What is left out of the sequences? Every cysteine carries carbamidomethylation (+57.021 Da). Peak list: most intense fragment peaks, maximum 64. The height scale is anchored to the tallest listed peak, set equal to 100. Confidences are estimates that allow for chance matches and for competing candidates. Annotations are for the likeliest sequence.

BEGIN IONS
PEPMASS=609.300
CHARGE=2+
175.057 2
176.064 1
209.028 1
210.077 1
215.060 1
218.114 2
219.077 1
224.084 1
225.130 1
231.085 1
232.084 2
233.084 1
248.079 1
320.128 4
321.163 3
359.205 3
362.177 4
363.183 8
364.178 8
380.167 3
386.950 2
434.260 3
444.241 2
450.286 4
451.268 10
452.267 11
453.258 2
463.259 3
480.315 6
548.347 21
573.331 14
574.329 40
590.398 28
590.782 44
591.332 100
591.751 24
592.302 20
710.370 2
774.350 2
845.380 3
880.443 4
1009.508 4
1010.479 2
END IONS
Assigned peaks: 444.241 [y(4)], 880.443 [y(8)], 1009.508 [y(9)], 774.350 [b(7)], 845.380 [b(8)], 320.128 [b(3)-H2O]
Peptide matches:
1) AHEGLHEAPEK (prob. 90%)
Modifications: none
Chemical formula: C52H80N16O18
Theoretical neutral mass: 1216.5836 Da
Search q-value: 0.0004
Order not shown by the fragments: A1-H2, G4-E7, P9-K11

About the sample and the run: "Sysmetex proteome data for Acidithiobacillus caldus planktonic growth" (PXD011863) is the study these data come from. The sample was sourced from Acidithiobacillus caldus. Recorded for this sample: material: planktonic cells. The protease here was trypsin. Which instrument? LTQ Orbitrap Elite. Processing: isotope clusters collapsed and converted to charge 1; other peaks left as measured.